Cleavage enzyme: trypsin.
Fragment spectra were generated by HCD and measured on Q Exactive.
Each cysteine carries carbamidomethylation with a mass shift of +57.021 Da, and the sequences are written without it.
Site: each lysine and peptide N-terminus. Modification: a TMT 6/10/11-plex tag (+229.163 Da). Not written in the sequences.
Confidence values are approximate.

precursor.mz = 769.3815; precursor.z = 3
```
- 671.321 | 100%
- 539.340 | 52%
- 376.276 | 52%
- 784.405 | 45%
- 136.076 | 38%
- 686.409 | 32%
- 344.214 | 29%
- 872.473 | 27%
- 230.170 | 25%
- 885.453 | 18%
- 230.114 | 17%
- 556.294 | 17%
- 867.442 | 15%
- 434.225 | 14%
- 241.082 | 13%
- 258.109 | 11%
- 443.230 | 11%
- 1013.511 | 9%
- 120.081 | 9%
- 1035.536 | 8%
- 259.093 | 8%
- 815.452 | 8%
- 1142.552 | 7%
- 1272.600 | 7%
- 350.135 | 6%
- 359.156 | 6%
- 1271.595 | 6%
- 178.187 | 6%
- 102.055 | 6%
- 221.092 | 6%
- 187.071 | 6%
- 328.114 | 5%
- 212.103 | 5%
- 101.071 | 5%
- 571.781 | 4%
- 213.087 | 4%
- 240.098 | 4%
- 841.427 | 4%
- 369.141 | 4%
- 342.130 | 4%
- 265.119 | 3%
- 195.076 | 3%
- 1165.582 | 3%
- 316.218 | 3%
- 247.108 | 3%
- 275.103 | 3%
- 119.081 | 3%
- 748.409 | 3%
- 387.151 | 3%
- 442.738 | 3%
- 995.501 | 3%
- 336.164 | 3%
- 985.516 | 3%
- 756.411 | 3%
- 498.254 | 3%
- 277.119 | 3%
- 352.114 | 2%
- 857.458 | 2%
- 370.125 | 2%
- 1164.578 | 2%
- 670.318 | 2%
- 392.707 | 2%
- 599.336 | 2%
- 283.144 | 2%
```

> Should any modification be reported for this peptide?
None.

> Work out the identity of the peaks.
101.071,Imm-Q
102.055,Imm-E
120.081,Imm-F
136.076,Imm-Y
187.071,internal GE
212.103,internal TQ-H2O
213.087,internal PD
221.092,internal YG
230.114,internal TQ
230.170,intact tag
240.098,internal QE-H2O
241.082,internal EE-H2O
258.109,internal QE
259.093,internal EE
277.119,internal EF
316.218,a1
328.114,internal PDD
344.214,b1
350.135,internal EYG
359.156,internal TQE
369.141,internal QEE-H2O
376.276,y1
387.151,internal QEE
539.340,y2
556.294,b3
671.321,b4
686.409,y3
756.411,a5
784.405,b5
815.452,y4
857.458,a6
867.442,b6-H2O
872.473,y5
885.453,b6
985.516,a7
995.501,b7-H2O
1013.511,b7
1035.536,y6
1142.552,b8
1164.578,y7
1165.582,y7 iso1
1271.595,b9
1272.600,b9 iso1

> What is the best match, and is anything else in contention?
NPDDITQEEYGEFYK - almost certain, 99%